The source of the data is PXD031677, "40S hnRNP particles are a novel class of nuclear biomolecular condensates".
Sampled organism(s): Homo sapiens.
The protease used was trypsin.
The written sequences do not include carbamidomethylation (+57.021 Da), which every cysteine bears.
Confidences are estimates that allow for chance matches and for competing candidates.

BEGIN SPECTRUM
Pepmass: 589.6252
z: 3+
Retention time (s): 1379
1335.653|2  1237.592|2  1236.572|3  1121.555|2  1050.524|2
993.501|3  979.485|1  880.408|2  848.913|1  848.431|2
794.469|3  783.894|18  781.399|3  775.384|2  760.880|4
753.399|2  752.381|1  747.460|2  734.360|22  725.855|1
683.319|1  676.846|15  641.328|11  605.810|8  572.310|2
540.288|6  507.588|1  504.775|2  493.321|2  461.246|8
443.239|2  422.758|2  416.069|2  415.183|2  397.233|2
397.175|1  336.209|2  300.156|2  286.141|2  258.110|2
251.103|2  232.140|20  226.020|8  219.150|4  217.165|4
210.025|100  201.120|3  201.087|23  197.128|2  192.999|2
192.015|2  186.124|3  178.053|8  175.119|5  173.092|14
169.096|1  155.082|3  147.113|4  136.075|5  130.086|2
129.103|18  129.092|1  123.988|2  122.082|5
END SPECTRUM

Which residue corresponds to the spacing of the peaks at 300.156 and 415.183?
Difference 115.027, in line with aspartate (D) (residue mass 115.027).

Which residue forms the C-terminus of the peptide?
R = arginine.

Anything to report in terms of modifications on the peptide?
No modifications to list.

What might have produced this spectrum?
1. AEVDAAMAARPHSIDGR: 99%

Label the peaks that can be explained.
173.09: a2
175.12: y1
201.09: b2
232.14: y2
258.11: int. DAA
286.14: int. VDA
300.16: b3
397.18: b4-H2O
415.18: b4
504.78: y9²⁺
540.29: y10²⁺
605.81: y11²⁺
641.33: y12²⁺
676.85: y13²⁺
734.36: y14²⁺
775.38: y15-NH3²⁺
781.40: y7
783.89: y15²⁺
1335.65: y13-NH3